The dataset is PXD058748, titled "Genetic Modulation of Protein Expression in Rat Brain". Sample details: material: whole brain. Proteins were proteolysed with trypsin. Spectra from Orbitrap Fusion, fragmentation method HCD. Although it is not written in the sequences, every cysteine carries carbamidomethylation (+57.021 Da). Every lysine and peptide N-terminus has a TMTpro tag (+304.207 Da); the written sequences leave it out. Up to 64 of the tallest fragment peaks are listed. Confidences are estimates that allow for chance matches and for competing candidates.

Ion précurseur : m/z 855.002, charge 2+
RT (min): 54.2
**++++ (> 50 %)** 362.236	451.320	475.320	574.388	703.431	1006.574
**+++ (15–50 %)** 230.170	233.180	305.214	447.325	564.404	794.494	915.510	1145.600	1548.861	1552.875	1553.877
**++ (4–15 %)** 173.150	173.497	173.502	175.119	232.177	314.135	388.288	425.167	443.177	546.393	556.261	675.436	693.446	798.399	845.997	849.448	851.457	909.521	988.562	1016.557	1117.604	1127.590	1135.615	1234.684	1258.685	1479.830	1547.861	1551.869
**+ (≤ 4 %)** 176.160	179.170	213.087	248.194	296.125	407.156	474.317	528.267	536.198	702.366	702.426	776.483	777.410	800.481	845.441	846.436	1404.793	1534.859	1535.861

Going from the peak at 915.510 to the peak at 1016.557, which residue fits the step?
The distance between the peaks is 101.047, which fits the residue mass of threonine (T), 101.048.

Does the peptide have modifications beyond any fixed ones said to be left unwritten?
Nope.

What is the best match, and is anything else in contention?
GIVEPDTEIK
How sure: 0.99
Other candidates: none in contention

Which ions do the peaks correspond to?
- int PD, 213.09
- int PDT-H2O, 296.13
- cleaved tag, 305.21
- int PDT, 314.14
- b1, 362.24
- int EPDT, 443.18
- a2, 447.33
- y1, 451.32
- b2, 475.32
- a3, 546.39
- int PDTEI, 556.26
- y2, 564.40
- b3, 574.39
- y3-H2O, 675.44
- y3, 693.45
- b4, 703.43
- y4-H2O, 776.48
- y4, 794.49
- b5, 800.48
- p-H2O++, 846.00
- y5, 909.52
- b6, 915.51
- y6-H2O, 988.56
- y6, 1006.57
- b7, 1016.56
- y7-H2O, 1117.60
- b8-H2O, 1127.59
- y7, 1135.62
- b8, 1145.60
- y8, 1234.68
- b9, 1258.69

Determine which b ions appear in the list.
b1, b2, b3, b4, b5, b6, b7, b8 and b9.

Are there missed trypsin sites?
No site was missed.

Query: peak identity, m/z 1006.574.
The peak at m/z 1006.574 belongs to y6, i.e. the last 6 residues (PDTEIK), charge 1+.